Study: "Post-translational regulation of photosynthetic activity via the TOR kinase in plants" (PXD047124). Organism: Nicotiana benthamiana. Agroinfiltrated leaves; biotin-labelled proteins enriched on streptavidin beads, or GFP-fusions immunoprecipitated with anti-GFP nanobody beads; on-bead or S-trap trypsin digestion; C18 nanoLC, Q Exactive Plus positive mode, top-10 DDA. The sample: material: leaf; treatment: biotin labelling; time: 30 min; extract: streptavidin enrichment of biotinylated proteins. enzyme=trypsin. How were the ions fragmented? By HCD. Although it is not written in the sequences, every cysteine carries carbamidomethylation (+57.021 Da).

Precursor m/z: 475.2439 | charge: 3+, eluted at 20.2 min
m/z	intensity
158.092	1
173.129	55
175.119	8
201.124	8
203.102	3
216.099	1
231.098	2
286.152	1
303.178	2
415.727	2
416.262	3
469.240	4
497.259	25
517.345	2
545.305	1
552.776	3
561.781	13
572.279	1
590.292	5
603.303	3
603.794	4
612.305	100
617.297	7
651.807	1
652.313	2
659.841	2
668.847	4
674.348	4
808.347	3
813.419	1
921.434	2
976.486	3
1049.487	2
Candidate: SLTEYREEIQR (secure, 99%)
Elemental formula: C60H98N18O22
Error: -0.3 ppm
Explained intensity: 91%
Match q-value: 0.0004
Order not fixed by the main ion series: none
Annotated peaks: y1 at 175.119; y2 at 303.178; y3 at 416.262; y4 at 545.305; y5 at 674.348; y6++ at 415.727; y7++ at 497.259; y8++ at 561.781; y9++ at 612.305; y10++ at 668.847; b2 at 201.124; y1-NH3 at 158.092; y2-NH3 at 286.152; y6-NH3 at 813.419; y7-NH3 at 976.486; y8-H2O++ at 552.776; y9-H2O++ at 603.303; y9-NH3++ at 603.794; y10-H2O++ at 659.841; a2 at 173.129; prec-H2O+++ at 469.240; int(TE-CO) at 203.102; int(TE) at 231.098